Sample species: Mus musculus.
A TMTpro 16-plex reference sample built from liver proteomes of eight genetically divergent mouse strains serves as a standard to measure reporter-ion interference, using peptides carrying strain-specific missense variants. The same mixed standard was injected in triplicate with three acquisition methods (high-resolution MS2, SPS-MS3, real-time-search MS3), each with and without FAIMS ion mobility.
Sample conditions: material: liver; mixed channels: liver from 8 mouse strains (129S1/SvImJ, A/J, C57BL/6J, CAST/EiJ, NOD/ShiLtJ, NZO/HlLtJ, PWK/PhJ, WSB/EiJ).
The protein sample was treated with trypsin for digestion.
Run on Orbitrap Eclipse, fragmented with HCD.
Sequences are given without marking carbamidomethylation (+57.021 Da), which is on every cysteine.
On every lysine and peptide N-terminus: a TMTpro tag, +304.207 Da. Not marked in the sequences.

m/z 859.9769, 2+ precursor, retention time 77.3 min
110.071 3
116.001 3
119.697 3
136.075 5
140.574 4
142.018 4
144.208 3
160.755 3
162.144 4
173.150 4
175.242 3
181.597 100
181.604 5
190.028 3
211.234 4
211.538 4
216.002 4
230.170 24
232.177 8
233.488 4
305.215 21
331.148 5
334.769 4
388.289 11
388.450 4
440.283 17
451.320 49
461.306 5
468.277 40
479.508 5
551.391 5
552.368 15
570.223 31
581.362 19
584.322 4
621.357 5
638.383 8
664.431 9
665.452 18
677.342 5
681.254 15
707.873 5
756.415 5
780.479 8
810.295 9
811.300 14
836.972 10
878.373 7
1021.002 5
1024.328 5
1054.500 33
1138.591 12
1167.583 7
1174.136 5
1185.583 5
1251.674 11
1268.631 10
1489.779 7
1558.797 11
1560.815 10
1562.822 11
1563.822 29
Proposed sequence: YLGGT(fo)DDLTK [0.85]
Theoretical neutral mass: 1717.9384 Da
Error: +0.5 ppm
Explained intensity: 39%
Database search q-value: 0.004
Species: Mus musculus
Residues the ladder does not order: G4-D6
Assignments:
136.075 Y immonium
305.215 whole tag
440.283 a1
451.320 y1
468.277 b1
552.368 y2
581.362 b2
638.383 b3
665.452 y3
780.479 y4
1054.500 b7
1138.591 y8
1167.583 b8
1251.674 y9
1268.631 b9